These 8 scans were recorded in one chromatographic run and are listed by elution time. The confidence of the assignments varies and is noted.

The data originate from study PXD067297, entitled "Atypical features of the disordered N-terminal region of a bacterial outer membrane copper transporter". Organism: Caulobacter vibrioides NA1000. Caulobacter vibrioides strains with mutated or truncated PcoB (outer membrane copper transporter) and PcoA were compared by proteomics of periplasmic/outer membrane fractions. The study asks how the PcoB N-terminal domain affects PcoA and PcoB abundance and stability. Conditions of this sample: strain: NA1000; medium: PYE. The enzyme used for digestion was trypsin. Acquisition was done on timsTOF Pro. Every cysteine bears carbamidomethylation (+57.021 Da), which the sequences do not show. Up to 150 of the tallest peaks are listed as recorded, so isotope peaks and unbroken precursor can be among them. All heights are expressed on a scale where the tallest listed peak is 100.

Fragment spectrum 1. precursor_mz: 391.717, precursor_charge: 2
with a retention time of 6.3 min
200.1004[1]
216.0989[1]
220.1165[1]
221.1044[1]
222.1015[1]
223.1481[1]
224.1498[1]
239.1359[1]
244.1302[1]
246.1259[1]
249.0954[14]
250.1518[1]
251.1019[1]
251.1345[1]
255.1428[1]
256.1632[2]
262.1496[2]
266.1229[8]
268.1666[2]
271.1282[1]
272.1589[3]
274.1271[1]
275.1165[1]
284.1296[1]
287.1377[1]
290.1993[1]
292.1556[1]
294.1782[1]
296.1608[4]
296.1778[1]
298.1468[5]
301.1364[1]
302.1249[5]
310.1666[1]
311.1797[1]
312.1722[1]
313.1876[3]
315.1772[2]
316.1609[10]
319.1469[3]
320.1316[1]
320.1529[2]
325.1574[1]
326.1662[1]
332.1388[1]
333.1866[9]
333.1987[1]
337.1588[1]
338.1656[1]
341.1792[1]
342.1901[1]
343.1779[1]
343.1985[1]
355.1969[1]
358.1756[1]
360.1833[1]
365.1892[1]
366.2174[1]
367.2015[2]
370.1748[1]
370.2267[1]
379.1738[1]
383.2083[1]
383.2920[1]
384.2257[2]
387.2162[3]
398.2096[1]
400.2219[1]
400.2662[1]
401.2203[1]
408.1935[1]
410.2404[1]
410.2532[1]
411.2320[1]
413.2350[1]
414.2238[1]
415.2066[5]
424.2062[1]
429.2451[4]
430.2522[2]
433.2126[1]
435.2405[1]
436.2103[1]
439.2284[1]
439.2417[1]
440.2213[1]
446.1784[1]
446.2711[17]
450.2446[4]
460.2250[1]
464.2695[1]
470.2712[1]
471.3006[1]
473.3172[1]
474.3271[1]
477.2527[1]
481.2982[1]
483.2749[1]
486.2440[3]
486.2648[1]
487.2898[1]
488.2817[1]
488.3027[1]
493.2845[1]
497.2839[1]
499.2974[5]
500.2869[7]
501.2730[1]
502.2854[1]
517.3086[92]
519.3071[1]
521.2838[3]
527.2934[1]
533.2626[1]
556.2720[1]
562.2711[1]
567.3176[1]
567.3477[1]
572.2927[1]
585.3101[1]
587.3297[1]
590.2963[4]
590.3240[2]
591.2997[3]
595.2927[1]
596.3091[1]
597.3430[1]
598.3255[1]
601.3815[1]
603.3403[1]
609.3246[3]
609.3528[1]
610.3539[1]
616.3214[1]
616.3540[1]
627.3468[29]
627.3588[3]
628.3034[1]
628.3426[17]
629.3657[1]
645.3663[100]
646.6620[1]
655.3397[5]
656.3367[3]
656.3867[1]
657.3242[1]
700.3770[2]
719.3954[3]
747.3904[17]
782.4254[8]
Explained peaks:
- int QA, 200.10
- b2-NH3, 249.10
- y5-H2O 2+, 250.15
- int AIA, 256.16
- y2, 262.15
- b2, 266.12
- int IAS, 272.16
- int QAI, 313.19
- y3-H2O, 315.18
- y3-NH3, 316.16
- b3-H2O, 319.15
- b3-NH3, 320.13
- y3, 333.19
- b3, 337.16
- int AIAS, 343.20
- int QAIA, 384.23
- y4-NH3, 429.25
- y4-NH3 M+1, 430.25
- b4-NH3, 433.21
- y4, 446.27
- b4, 450.24
- a5, 493.28
- y5-H2O, 499.30
- y5-NH3, 500.29
- y5, 517.31
- b5, 521.28
- b6-H2O, 590.30
- b6-H2O M+1, 591.30
- y6-H2O, 627.36
- y6-NH3, 628.34
- y6, 645.37
- prec, 782.43
Candidate sequences: {"HQAIASR": "confident"}
Molecular formula: C32H55N13O10
Explained intensity: 66%
Taxon: Caulobacter vibrioides

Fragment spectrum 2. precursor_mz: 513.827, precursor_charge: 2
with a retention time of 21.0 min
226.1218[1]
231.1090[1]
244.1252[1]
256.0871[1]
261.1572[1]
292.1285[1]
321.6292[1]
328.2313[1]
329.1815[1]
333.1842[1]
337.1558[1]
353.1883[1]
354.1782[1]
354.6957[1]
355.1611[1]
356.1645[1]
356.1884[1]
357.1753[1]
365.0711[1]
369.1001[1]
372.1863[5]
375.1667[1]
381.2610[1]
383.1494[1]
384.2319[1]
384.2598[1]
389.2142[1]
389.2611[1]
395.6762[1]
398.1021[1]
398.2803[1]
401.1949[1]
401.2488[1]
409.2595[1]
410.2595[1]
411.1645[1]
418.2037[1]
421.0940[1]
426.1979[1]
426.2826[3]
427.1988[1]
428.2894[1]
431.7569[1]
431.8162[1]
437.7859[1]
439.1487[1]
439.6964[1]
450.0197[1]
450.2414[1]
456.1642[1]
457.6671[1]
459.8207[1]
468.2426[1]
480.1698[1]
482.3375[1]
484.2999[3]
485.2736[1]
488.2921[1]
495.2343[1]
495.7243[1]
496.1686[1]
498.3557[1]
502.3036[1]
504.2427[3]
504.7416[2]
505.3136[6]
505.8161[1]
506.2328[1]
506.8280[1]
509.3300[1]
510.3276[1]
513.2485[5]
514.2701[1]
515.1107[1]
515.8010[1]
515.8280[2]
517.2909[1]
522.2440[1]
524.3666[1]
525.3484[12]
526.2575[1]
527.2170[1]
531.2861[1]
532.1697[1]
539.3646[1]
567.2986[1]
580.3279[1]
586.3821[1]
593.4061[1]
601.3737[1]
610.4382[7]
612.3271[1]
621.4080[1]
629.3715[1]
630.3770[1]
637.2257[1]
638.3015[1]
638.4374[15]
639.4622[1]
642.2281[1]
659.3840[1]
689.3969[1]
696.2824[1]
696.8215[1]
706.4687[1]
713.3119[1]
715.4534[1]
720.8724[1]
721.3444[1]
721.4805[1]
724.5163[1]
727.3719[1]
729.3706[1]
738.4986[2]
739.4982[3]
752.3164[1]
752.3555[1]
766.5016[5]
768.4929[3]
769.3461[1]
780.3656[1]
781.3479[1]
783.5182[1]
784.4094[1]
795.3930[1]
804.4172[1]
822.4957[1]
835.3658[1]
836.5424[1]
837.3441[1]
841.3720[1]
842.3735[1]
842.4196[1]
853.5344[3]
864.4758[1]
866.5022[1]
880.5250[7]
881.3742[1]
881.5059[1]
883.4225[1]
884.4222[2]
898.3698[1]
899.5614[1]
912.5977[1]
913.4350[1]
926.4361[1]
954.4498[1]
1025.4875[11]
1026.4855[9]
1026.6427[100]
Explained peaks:
- y2-NH3, 244.13
- y2, 261.16
- y3-NH3, 372.19
- y3, 389.21
- b4-NH3, 409.26
- b4, 426.28
- y4-NH3, 485.27
- y4, 502.30
- prec-NH3 2+, 505.31
- prec-NH3 2+ M+1, 505.82
- b5, 525.35
- y5, 601.37
- a6, 610.44
- b6-NH3, 621.41
- b6, 638.44
- a7, 738.50
- b7, 766.50
- b8, 880.53
- prec, 1026.64
Candidate sequences: {"RGVLVLQNK": "confident"}
Molecular formula: C45H83N15O12
Explained intensity: 56%
Taxon: Caulobacter vibrioides

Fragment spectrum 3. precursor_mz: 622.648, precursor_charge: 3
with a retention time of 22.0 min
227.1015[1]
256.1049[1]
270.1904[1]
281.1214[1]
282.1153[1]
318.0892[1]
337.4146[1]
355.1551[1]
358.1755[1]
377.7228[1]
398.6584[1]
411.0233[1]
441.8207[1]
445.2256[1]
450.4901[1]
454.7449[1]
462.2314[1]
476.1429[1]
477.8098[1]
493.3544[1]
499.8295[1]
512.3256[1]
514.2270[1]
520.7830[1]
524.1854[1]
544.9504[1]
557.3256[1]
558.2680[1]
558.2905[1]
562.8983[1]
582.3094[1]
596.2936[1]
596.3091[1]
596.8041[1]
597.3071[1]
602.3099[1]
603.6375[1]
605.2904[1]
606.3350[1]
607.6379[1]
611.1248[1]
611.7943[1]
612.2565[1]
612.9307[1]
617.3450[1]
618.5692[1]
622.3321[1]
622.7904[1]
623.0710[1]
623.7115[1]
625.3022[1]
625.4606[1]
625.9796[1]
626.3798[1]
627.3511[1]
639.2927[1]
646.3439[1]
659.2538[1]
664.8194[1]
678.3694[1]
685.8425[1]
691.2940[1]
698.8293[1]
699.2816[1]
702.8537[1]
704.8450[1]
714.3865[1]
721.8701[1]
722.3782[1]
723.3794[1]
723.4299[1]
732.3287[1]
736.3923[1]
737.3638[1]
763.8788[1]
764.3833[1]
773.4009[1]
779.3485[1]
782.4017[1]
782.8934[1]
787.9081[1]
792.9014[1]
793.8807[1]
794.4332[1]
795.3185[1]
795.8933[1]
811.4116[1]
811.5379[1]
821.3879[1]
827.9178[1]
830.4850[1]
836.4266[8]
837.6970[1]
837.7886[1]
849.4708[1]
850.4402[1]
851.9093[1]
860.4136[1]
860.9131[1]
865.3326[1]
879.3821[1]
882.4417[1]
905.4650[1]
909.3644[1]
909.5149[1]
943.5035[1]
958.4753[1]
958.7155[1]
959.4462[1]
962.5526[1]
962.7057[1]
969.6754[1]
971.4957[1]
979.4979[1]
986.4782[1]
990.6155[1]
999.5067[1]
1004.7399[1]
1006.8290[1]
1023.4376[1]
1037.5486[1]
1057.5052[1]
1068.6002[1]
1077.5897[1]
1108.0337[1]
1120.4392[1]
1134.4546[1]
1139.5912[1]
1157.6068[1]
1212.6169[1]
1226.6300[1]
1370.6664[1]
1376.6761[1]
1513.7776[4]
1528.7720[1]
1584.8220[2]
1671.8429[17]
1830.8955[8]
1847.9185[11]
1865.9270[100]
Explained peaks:
- b3, 282.12
- b9 2+, 454.74
- y3, 462.23
- y4-H2O, 558.27
- b12 2+, 596.29
- y16 3+, 603.64
- b7, 639.29
- b14 2+, 702.85
- y12 2+, 721.87
- y12 2+ M+1, 722.38
- y14 2+, 792.90
- b15 2+, 795.89
- y15-NH3 2+, 827.92
- y15 2+, 836.43
- b16-NH3 2+, 851.91
- b16 2+, 860.41
- b16 2+ M+1, 860.91
- y8, 958.48
- y13, 1513.78
- y14, 1584.82
- y15, 1671.84
- prec, 1865.93
Candidate sequences: {"GHSAASQIRPGEVNWEK": "possible"}

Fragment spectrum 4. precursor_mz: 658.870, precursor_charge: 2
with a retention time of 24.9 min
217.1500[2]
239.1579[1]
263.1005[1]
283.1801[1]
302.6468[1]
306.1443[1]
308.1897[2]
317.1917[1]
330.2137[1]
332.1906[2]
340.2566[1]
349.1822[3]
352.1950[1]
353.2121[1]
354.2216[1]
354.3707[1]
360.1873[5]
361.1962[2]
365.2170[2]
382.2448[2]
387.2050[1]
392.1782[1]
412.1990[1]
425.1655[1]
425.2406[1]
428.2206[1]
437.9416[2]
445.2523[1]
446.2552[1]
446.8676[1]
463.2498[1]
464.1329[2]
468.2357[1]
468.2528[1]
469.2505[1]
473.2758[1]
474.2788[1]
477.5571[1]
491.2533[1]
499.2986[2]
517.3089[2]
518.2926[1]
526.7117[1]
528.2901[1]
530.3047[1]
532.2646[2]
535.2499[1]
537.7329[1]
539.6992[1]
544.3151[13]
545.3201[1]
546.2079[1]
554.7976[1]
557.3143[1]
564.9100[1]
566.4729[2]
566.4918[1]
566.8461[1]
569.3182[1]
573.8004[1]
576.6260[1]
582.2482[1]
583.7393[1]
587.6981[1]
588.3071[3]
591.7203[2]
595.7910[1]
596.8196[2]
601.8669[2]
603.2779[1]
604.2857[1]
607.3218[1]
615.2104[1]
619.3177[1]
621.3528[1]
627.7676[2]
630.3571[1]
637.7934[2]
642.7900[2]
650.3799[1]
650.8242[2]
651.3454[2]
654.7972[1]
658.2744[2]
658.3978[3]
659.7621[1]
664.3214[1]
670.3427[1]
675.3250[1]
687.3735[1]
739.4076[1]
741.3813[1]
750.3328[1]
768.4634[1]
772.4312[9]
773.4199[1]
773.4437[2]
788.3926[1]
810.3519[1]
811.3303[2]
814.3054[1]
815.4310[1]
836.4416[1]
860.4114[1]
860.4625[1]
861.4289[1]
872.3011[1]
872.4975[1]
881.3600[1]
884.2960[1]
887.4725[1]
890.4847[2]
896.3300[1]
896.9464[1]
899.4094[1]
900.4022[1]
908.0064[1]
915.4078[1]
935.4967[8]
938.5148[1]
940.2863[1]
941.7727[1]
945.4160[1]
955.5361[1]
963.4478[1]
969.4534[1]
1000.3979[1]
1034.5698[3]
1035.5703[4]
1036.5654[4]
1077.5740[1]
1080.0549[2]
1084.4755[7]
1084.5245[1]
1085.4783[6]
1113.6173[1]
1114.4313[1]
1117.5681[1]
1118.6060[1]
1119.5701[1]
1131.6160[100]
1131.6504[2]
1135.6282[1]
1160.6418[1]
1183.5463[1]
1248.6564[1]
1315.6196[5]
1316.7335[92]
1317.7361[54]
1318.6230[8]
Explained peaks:
- b3, 283.18
- y3, 317.19
- b4-NH3, 365.22
- b4, 382.24
- y4-NH3, 428.22
- y4, 445.25
- y8 2+, 468.25
- int PVYL, 473.28
- int VYLD, 491.25
- b5-NH3, 528.29
- y5, 544.32
- y5 M+1, 545.32
- y10-H2O 2+, 557.31
- int PVYLD, 588.31
- y11-H2O 2+, 621.35
- y11 2+, 630.36
- int PVYLDV, 687.37
- y7, 772.43
- b7, 773.42
- b8, 872.50
- y8, 935.50
- y9, 1034.57
- y9 M+1, 1035.57
- y9 M+2, 1036.57
- y10-H2O, 1113.62
- y10, 1131.62
- prec, 1316.73
- prec M+1, 1317.74
Candidate sequences: {"GKPVYLDVQAAR": "confident"}
Molecular formula: C59H97N17O17
Explained intensity: 67%
Taxon: Caulobacter vibrioides

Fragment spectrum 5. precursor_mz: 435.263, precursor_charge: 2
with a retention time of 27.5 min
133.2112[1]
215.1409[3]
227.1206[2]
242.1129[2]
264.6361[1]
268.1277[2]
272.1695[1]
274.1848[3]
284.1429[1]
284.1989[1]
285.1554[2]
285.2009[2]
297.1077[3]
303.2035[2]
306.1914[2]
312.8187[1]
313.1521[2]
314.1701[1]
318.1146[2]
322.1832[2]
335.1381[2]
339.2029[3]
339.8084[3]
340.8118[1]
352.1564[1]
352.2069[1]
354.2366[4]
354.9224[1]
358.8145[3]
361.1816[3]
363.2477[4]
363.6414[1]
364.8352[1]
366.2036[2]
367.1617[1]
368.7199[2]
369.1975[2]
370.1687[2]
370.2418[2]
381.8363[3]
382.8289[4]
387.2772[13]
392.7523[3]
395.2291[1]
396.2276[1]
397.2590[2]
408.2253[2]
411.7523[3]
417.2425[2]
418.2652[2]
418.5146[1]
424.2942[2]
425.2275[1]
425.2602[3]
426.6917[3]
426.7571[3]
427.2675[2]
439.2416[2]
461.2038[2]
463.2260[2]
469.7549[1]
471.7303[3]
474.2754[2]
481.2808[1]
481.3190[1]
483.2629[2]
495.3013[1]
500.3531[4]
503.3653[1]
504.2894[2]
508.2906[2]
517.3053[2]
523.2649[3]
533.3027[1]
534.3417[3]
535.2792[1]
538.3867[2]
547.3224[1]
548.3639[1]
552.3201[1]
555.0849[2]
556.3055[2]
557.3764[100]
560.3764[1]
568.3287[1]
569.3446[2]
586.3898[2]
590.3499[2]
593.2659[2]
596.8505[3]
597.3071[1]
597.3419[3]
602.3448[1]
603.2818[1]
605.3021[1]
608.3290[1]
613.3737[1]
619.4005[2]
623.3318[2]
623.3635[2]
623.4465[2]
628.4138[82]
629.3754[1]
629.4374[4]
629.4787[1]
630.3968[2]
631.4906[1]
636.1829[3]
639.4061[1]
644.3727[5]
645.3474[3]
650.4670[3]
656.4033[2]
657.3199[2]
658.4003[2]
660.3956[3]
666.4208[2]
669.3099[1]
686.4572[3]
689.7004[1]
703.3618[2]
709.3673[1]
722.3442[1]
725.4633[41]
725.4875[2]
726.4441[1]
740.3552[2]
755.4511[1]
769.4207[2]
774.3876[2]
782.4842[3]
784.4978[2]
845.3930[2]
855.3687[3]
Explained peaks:
- b3, 242.11
- y2, 274.18
- a4, 285.16
- y6-NH3 2+, 306.19
- b4, 313.15
- int PAGL, 339.20
- b5-H2O, 352.16
- b5, 370.17
- y3-NH3, 370.24
- y3, 387.28
- prec-NH3 2+, 426.76
- b6, 483.26
- y4, 500.35
- y5, 557.38
- y6, 628.41
- y7, 725.46
- y8, 782.48
Candidate sequences: {"SGPAGLIVR": "confident"}
Molecular formula: C38H68N12O11
Explained intensity: 55%
Taxon: Caulobacter vibrioides

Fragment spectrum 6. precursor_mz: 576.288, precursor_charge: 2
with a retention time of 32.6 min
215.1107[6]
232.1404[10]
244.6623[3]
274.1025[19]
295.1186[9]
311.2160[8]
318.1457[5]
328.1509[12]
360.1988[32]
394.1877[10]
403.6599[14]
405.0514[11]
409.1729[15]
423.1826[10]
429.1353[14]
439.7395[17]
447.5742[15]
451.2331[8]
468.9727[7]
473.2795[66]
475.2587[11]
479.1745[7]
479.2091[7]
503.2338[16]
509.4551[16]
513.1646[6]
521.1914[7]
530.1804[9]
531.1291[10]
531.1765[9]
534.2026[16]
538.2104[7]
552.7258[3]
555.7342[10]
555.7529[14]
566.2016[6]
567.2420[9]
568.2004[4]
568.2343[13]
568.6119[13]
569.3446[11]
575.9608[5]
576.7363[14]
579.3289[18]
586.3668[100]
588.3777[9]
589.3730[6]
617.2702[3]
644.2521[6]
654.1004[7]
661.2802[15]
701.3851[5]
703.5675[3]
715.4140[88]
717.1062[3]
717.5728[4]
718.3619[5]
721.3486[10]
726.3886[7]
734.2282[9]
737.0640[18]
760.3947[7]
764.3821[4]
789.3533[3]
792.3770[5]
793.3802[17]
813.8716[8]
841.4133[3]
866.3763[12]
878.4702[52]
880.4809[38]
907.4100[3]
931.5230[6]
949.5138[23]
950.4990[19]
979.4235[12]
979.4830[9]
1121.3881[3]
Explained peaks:
- y2-NH3, 215.11
- y2, 232.14
- b3, 274.10
- y3, 360.20
- y7 2+, 439.74
- y4, 473.28
- y8 2+, 475.26
- y5-NH3, 569.34
- y5, 586.37
- b6-H2O, 661.28
- y6, 715.41
- a7, 764.38
- b7, 792.38
- y7, 878.47
- y8, 949.51
Candidate sequences: {"DSAYEILQGR": "confident"}
Molecular formula: C49H78N14O18
Explained intensity: 44%
Taxon: Caulobacter vibrioides

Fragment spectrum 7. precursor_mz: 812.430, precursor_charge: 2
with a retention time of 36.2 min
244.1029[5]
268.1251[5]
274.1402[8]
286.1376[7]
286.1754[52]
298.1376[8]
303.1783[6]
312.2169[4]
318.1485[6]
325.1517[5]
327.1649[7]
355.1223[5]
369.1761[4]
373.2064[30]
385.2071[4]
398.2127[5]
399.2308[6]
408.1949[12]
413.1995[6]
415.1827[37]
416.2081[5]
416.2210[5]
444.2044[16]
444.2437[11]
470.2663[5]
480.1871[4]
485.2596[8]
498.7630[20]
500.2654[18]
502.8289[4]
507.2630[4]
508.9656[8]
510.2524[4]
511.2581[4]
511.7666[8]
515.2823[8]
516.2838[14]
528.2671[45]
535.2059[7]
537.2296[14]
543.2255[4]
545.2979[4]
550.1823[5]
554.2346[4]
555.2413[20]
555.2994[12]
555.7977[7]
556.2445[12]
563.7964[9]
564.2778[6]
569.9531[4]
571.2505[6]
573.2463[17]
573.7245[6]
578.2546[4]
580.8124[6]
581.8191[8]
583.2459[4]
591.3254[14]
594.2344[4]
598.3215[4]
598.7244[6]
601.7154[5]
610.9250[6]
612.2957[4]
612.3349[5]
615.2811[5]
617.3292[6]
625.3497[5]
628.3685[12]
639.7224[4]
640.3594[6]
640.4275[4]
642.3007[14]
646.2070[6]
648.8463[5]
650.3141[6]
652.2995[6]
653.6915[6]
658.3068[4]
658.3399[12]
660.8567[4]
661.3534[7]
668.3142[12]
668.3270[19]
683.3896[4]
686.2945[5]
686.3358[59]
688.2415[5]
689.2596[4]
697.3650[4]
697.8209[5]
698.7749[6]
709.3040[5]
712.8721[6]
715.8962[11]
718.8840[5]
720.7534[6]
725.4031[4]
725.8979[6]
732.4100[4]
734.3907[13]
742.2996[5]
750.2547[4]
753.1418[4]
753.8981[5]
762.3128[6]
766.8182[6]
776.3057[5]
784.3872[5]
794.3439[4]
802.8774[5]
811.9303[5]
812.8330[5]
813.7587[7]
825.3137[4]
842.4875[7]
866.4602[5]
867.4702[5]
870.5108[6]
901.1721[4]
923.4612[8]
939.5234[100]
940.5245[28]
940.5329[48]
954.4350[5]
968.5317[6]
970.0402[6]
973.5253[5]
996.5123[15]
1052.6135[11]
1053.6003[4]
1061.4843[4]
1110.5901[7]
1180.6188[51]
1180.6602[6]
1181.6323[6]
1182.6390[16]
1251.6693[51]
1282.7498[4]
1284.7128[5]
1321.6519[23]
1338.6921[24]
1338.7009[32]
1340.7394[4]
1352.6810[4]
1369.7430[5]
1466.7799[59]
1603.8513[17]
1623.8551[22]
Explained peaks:
- y3, 286.18
- int AASP, 327.16
- b8-NH3 2+, 369.18
- y4, 373.21
- int ELAA, 385.21
- y5, 444.24
- b10 2+, 498.76
- y6, 515.28
- b11 2+, 555.30
- b11 2+ M+1, 555.80
- b12-H2O 2+, 581.82
- b13-H2O 2+, 617.33
- y7, 628.37
- b14-H2O 2+, 660.86
- b7, 697.37
- b16 2+, 753.90
- b9, 867.47
- b10, 996.51
- b12, 1180.62
- b12 M+1, 1181.63
- b13, 1251.67
- b14, 1338.70
Candidate sequences: {"TVARPDGGIELAASPAV": "probable"}
Molecular formula: C70H118N20O24
Explained intensity: 22%
Taxon: Caulobacter vibrioides

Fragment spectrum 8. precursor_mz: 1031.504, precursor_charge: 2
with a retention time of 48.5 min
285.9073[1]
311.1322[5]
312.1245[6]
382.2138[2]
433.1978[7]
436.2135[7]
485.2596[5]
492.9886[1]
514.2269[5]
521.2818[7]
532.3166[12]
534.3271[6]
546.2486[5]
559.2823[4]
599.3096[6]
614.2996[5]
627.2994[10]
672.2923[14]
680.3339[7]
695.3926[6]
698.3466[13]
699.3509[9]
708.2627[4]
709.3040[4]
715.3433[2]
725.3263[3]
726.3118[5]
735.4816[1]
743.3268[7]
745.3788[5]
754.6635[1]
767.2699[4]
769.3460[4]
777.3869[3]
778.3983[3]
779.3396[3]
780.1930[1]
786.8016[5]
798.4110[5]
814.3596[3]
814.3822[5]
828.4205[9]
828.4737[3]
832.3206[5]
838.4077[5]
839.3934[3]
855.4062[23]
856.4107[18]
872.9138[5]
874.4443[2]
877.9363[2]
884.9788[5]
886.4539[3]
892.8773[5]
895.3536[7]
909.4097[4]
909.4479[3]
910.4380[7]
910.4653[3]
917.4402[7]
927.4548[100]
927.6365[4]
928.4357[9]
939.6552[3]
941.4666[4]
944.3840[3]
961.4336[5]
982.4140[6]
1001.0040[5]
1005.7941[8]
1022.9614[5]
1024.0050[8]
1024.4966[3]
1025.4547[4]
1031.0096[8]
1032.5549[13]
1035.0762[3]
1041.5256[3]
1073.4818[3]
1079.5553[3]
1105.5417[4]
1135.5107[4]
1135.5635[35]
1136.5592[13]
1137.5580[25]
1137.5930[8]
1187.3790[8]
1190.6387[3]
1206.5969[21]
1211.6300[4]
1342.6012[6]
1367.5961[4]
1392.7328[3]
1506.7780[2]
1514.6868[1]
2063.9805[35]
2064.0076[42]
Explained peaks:
- y4, 532.32
- y9-H2O 2+, 559.28
- b7, 672.29
- y5, 695.39
- b8-H2O, 725.33
- b8-NH3, 726.31
- b8, 743.33
- b9-H2O, 838.41
- b9-NH3, 839.39
- y16-NH3 2+, 872.91
- b10-H2O, 909.45
- b10-NH3, 910.44
- b10, 927.45
- y7, 941.47
- y9, 1135.56
- y9 M+1, 1136.56
- y10, 1206.60
Candidate sequences: {"TQAEGGQALAPPDMYPLFR": "probable"}
Molecular formula: C92H140N24O28S
Explained intensity: 33%
Taxon: Caulobacter vibrioides